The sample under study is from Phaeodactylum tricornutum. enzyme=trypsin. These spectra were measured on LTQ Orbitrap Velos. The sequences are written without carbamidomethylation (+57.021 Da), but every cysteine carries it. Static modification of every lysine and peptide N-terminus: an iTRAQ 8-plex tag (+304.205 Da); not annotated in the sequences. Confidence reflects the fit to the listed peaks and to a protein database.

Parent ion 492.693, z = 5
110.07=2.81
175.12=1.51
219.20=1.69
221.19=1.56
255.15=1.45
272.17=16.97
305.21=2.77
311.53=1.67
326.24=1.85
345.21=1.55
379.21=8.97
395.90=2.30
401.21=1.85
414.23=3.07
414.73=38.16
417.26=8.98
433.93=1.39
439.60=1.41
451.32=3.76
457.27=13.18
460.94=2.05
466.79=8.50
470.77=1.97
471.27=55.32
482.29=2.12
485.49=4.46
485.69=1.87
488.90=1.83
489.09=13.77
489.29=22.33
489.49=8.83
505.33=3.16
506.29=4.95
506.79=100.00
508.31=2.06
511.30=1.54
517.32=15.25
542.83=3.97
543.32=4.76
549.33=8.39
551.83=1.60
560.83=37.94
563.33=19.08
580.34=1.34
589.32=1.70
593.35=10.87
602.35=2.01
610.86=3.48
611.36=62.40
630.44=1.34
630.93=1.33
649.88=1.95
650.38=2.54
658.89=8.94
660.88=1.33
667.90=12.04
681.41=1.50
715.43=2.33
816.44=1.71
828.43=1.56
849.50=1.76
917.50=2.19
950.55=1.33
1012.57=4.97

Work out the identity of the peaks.
175.12 -> y1 +R, 272.17 -> y2 +P, 401.21 -> y3 +E, 417.26 -> y4 2+ +K, 466.79 -> y5 2+ +V, 311.53 -> y5 3+, 517.32 -> y6 2+ +T, 345.21 -> y6 3+, 560.83 -> y7 2+ +S, 611.36 -> y8 2+ +T, 667.90 -> y9 2+ +L, 505.33 -> b2 +SL, 379.21 -> b4 2+ +HD, 414.73 -> b5 2+ +A, 471.27 -> b6 2+ +L, 1012.57 -> b7 +A, 506.79 -> b7 2+, 563.33 -> b8 2+ +I, 255.15 -> y2-NH3, 508.31 -> y6-H2O 2+, 551.83 -> y7-H2O 2+, 602.35 -> y8-H2O 2+, 658.89 -> y9-H2O 2+, 715.43 -> y10-H2O 2+, 610.86 -> b9-H2O 2+, 489.09 -> prec-H2O 5+, 489.29 -> prec-NH3 5+, 110.07 -> imm H, 305.21 -> whole tag, 489.49 -> prec-NH3 5+ isotope

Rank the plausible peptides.
SLHDALAILTSTVKEPR
Conf.: near certain, 99%
Other contenders: nothing close

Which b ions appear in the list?
b2, b4, b5, b6, b7 and b8.

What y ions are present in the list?
y1, y2, y3, y4, y5, y6, y7, y8 and y9.

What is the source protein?
T-complex protein 1 subunit beta (PTTT1_LOCUS20718, A0A8J9S8C5), residues 38 to 54.

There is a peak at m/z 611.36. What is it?
m/z 611.36 is identified as y8 2+, representing the last 8 residues (TSTVKEPR), charge 2+.